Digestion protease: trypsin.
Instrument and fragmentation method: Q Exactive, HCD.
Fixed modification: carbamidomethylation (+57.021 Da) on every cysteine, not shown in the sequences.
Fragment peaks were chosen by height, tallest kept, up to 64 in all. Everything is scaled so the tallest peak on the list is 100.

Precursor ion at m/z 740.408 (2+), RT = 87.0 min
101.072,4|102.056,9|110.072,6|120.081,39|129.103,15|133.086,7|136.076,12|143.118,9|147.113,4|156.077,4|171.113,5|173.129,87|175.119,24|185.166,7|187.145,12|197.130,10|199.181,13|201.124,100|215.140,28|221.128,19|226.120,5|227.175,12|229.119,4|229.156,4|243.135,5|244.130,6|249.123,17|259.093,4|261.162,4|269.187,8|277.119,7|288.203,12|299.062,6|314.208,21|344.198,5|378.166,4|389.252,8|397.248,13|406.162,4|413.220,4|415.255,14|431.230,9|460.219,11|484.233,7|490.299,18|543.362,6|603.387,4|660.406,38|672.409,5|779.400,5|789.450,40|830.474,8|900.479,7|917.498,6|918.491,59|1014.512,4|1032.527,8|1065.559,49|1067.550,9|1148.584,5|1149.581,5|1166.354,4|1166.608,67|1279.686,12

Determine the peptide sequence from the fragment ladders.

The uncharged mass of the precursor at m/z 740.408 (2+) is 1478.801 Da.

From the C-terminus, the y series, with water plus one proton (19.018) as its origin:
y1 175.119: +156.101 = R
y2 288.203: +113.084 = L/I
y3 389.252: +101.049 = T
y4 490.299: +101.047 = T
y5 603.387: +113.088 = L/I
y6 660.406: +57.019 = G
y7 789.450: +129.044 = E
y8 918.491: +129.041 = E
y9 1065.559: +147.068 = F
y10 1166.608: +101.049 = T
y11 1279.686: +113.078 = L/I
Delta mass, final y ion to intact peptide (MH+): 200.12 = a gap that could be L/I + S, or T + V

b series, reading in from the N-terminus, initial value a proton (1.007):
b2 201.124: +200.117 = a gap that could be L/I + S, or T + V
b3 314.208: +113.084 = L/I
b4 415.255: +101.047 = T

Partial sequence: <200.117>LTFEEGLTTLR. Read L as L or I.

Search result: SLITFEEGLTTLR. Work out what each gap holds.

200.117: SL, 200.116 by calculation
Whole peptide: calculated 1478.798 Da, measured 1478.801.

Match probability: 0.99
Ion assignments:
- y1+, 175.119
- y2+, 288.203
- y3+, 389.252
- y4+, 490.299
- y5+, 603.387
- y6+, 660.406
- y7+, 789.450
- y8+, 918.491
- y9+, 1065.559
- y10+, 1166.608
- y11+, 1279.686
- b2+, 201.124
- b3+, 314.208
- b4+, 415.255
- y8-H2O+, 900.479
- y10-NH3+, 1149.581
- b4-H2O+, 397.248
- a2+, 173.129
- internal-GL-CO, 143.118
- internal-GL, 171.113
- internal-IT-CO, 187.145
- internal-IT-H2O, 197.130
- internal-LI-CO, 199.181
- internal-IT, 215.140
- internal-TF-CO, 221.128
- internal-LI, 227.175
- internal-TF, 249.123
- internal-EE, 259.093
- internal-FE, 277.119
- internal-TFE, 378.166
- internal-FEE, 406.162
- Imm-E, 102.056
- Imm-F, 120.081